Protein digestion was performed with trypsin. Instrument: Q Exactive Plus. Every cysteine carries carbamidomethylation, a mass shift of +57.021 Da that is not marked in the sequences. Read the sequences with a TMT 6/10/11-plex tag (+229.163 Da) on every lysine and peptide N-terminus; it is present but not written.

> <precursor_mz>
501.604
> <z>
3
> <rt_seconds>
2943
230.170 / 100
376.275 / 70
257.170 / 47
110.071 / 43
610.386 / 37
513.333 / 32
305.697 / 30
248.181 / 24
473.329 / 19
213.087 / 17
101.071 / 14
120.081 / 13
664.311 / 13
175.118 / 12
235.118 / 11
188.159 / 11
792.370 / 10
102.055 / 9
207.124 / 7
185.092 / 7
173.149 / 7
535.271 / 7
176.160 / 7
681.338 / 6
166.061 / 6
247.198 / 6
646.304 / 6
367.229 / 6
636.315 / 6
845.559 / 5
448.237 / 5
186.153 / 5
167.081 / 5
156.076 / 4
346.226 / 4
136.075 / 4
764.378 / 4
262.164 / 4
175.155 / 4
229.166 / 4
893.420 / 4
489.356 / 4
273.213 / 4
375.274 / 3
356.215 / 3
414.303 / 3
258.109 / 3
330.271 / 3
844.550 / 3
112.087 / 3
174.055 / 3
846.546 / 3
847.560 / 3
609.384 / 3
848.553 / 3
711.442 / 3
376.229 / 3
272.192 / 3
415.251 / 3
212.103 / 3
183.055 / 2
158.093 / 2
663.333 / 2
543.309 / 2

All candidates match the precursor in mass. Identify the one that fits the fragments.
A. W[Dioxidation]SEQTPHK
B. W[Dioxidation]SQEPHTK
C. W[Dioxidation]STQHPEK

Option A: W[Dioxidation]SEQTPHK.

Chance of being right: 0.90
Fragment annotation:
Imm-Q: 101.071
Imm-E: 102.055
Imm-H: 110.071
internal-PH-CO: 207.124
tag ion: 230.170
internal-PH: 235.118
y2++: 257.170
internal-EQ: 258.109
y3++: 305.697
y1: 376.275
b1: 448.237
y2: 513.333
b2: 535.271
y3: 610.386
a3: 636.315
b3-H2O: 646.304
b3: 664.311
a4: 764.378
b4: 792.370
b5: 893.420